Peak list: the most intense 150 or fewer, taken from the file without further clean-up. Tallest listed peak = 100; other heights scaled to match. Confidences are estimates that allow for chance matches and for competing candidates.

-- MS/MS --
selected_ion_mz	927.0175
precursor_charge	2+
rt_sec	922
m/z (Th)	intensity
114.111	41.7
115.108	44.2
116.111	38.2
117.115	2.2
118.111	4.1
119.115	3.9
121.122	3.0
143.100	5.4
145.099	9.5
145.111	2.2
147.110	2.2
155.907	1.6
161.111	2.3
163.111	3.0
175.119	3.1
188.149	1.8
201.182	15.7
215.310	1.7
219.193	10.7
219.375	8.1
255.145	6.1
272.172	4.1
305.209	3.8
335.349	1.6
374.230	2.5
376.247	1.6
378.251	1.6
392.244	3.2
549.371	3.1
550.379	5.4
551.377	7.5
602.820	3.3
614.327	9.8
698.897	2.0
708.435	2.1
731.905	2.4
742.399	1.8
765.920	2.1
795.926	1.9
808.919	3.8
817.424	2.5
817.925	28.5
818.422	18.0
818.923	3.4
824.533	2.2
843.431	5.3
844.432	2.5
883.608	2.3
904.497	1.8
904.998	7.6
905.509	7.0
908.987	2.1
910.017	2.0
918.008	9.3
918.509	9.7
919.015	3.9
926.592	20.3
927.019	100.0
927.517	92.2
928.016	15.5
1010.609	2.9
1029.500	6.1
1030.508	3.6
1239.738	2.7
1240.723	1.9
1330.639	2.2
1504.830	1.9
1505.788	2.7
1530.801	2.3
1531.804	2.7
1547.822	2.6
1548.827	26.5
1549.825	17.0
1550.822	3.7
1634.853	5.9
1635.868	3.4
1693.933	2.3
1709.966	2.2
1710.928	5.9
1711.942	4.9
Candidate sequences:
* [+304.2054]-SK[+304.2054]GETQPSGTPR (99%)
Modifications: an iTRAQ 8-plex tag on the N-terminus and an iTRAQ 8-plex tag on K2 | Molecular formula: C64[13C]14H133N23[15N]2O26 | Monoisotopic mass: 1852.0264 Da | Precursor mass error: -3.2 ppm | Intensity explained: 58% | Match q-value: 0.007 | Protein match: Endoplasmic reticulum lectin 1 (C7M84_025437, A0A423TY61) | Residues: 173-184
Explained peaks: reporter ion at 114.111, reporter ion at 115.108, reporter ion at 116.111, reporter ion at 117.115, reporter ion at 118.111, reporter ion at 119.115, reporter ion at 121.122, y1 at 175.119, y2-NH3 at 255.145, y2 at 272.172, b1 at 392.244, y6 at 614.327, b9-H2O(2+) at 731.905, y8 at 843.431, y8 iso1 at 844.432, p-H2O(2+) at 918.008, p-H2O(2+) iso1 at 918.509, p-H2O(2+) iso2 at 919.015, p(2+) at 927.019, p(2+) iso1 at 927.517, p(2+) iso2 at 928.016, b4 at 1010.609, y10 at 1029.500, y10 iso1 at 1030.508

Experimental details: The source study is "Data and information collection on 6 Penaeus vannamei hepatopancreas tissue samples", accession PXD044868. The origin of the sample is Penaeus vannamei. Recorded for this sample: material: hepatopancreas; treatment: white spot syndrome virus infection; time: 12 h post infection. Digestion was done with trypsin. The instrument in this experiment was Q Exactive HF.